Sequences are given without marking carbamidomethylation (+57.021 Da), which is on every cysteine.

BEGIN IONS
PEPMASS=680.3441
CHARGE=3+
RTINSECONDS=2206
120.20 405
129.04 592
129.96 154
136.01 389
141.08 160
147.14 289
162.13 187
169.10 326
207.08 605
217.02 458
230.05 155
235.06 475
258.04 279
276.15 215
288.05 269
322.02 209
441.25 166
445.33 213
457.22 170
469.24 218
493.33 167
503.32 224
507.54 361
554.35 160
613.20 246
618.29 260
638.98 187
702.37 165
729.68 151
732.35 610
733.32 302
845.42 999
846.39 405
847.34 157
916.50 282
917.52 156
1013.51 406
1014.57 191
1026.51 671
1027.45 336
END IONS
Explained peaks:
| m/z | ion |
|---|---|
| 147.14 | y1 |
| 276.15 | y2 |
| 503.32 | y4 |
| 618.29 | y5 |
| 732.35 | y6 |
| 845.42 | y7 |
| 916.50 | y8 |
| 1013.51 | y9 |
| 507.54 | y9(2+) |
| 729.68 | y13(2+) |
| 235.06 | b2 |
| 469.24 | b4 |
| 1026.51 | b9 |
| 129.04 | y1-H2O |
| 288.05 | b3-H2O |
| 702.37 | b13-H2O(2+) |
| 207.08 | a2 |
| 441.25 | a4 |
| 120.20 | immonium F |
| 136.01 | immonium Y |
| 733.32 | y6 13C |
| 846.39 | y7 13C |
| 917.52 | y8 13C |
| 1014.57 | y9 13C |
| 1027.45 | b9 13C |
Sequences that fit:
* FSAYIKNSN[Deamidated]PALNDNLEK, 0.60
* FSAYIKN[Deamidated]SNPALNDNLEK, 0.35
The site of the modification is ambiguous.
From protein: Chloride intracellular channel protein (CLIC1, A0A0B8S0A2)

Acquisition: The material is from Sus scrofa domesticus. The sample: strain: Yorkshire; material: seminal plasma extracellular vesicles; extract: ultracentrifugation-isolated vesicles, urea lysis, FASP trypsin digest. Proteolytic enzyme: trypsin. Instrument used: Orbitrap Fusion. Fragmentation used: HCD. Expect fragment mass errors of up to 0.5 m/z.